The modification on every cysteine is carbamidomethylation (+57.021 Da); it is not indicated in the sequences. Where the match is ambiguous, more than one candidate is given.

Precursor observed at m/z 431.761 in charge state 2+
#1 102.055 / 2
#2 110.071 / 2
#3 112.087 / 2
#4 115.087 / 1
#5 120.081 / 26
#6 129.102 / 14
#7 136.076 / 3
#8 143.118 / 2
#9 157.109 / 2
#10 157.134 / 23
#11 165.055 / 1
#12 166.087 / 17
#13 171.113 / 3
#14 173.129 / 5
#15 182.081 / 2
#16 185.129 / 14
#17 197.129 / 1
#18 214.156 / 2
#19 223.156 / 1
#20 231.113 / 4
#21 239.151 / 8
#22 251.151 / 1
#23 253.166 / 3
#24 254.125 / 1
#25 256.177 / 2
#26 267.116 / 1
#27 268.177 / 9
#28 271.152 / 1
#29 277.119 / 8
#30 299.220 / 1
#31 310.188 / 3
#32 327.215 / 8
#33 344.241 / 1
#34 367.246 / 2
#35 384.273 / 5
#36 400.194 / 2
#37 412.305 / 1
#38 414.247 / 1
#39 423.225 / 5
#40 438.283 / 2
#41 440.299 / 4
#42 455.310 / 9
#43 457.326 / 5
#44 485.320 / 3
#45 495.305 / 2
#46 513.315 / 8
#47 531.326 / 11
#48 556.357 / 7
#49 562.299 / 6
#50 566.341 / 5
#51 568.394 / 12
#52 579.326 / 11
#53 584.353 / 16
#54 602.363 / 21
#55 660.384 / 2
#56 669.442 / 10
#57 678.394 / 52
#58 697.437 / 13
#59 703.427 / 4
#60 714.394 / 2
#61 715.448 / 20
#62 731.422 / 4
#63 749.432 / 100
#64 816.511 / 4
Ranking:
#1 LAVRKEF | very high, 99%
Modified residues: none | Molecular formula: C40H67N11O10 | Precursor neutral mass: 861.507 Da | Termini: one end was not made by the enzyme
Annotated peaks: 749.432 y6; 678.394 y5; 120.081 immonium F; 157.134 a2; 166.087 y1; 185.129 b2; 697.437 b6; 568.394 b5; 579.326 y4; 669.442 a6; 455.310 internal AVRK; 327.215 internal AVR; 277.119 y2-H2O; 513.315 internal VRKE; 562.299 y4-NH3; 423.225 y3; 384.273 internal VRK; 440.299 b4; 731.422 y6-H2O; 171.113 internal AV; 256.177 internal VR; 143.118 internal AV-CO; 102.055 immonium E; 660.384 y5-H2O; 112.087 immonium R-NH3; 414.247 internal RKE; 412.305 a4

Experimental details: Sample source (organism): Caenorhabditis elegans. The sample: strain: syp-4::ha(ie29); gfp::cosa-1(meIs8); genotype: HA-tagged SYP-4, GFP-tagged COSA-1; material: meiotic nuclei from germline; time: young adult (48 hours after L1); medium: peptone-enriched nematode growth medium with E. coli OP50; treatment: bait: anti-HA antibody (SYP-4::HA); extract: anti-HA immunoprecipitation, in-gel digestion. Proteolysis was carried out with chymotrypsin.